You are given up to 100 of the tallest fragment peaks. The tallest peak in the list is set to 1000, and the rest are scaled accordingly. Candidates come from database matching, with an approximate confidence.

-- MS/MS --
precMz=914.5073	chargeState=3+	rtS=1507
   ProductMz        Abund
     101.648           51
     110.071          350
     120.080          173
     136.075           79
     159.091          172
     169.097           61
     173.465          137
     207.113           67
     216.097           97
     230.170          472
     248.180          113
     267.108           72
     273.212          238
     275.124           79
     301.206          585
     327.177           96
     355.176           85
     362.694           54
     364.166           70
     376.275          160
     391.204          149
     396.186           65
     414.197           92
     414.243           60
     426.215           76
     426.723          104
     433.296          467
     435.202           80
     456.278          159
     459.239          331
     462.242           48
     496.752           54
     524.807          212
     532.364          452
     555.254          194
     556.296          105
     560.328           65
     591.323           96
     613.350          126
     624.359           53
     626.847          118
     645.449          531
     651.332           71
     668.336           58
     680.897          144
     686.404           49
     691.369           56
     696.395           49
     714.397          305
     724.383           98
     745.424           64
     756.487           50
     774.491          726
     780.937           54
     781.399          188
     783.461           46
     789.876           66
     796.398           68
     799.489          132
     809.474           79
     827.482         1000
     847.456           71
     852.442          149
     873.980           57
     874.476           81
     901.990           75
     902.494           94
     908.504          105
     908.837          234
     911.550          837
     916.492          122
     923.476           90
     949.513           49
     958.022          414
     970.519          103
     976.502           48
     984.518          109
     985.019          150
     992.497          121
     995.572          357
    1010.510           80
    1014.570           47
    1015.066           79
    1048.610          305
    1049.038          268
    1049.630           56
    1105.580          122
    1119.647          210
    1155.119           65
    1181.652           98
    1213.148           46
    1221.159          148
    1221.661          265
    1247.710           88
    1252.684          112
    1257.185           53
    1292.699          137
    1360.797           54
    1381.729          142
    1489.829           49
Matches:
1. [TMT6plex]-APTNTLPAWAELQAHHEIVGK[TMT6plex]: near certain, 99%
Mods: a TMT 6/10/11-plex tag on the N-terminus and a TMT 6/10/11-plex tag on K21; Molecular formula: C119[13C]8H199N31[15N]2O34; Monoisotopic mass: 2740.5066 Da; Precursor error: -2.4 ppm; Share of listed intensity explained: 75%; Cleavages seen: 17 of 20; Source protein: Glucose-6-phosphate isomerase (CTHT_0035120, G0S6P5); Residues: 2-22; Precursor neutral mass: 2740.500 Da
Fragment matches: 827.482 [b6]; 911.550 [y6]; 774.491 [y5]; 301.206 [b1]; 645.449 [y4]; 230.170 [whole tag]; 433.296 [y2]; 532.364 [y3]; 958.022 [y15 2+]; 995.572 [b8]; 110.071 [imm H]; 714.397 [b5]; 1048.610 [y7]; 1049.038 [b17 2+]; 1221.661 [y20 2+ iso1]; 273.212 [a1]; 908.837 [precursor-NH3 3+]; 524.807 [y7 2+]; 1119.647 [y8]; 555.254 [internal-PAWAE]; 159.091 [imm W]; 376.275 [y1]; 456.278 [y6 2+]; 985.019 [b16 2+ iso1]; 1221.159 [y20 2+]; 680.897 [y10 2+]; 1381.729 [b11]; 799.489 [a6]; 613.350 [b4]; 1105.580 [b18 2+]; 1252.684 [b10]; 984.518 [b16 2+]; 908.504 [precursor-H2O 3+]; 1181.652 [b9]; 216.097 [internal-TN]; 414.197 [internal-PTNT]; 1247.710 [y9]; 355.176 [internal-PAW]; 874.476 [y13 2+ iso1]; 809.474 [b6-H2O]; 1015.066 [y16 2+ iso1]; 275.124 [internal-HH]; 426.215 [internal-PAWA]; 267.108 [internal-HE]; 560.328 [y8 2+]; 1155.119 [b19 2+]; 745.424 [y11 2+]; 169.097 [internal-PA]; 668.336 [internal-PAWAEL]; 873.980 [y13 2+]; 1360.797 [y10]; 780.937 [y12 2+]; 624.359 [y9 2+]; 756.487 [y5-H2O]; 949.513 [y15-NH3 2+]; 1489.829 [y11]; 686.404 [a5]; 1014.570 [y16 2+]

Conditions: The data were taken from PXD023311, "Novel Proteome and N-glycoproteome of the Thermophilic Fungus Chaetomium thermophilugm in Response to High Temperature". The sample is from Thermochaetoides thermophila. Conditions of this sample: strain: CGMCC 3.17990; material: mycelium; medium: CCM medium; time: 3 days growth; temperature: 30, 50 and 55 °C mixed in one TMT set; fraction: 9. Cleavage enzyme: trypsin. Fragmentation was carried out by HCD, with Q Exactive Plus as the instrument.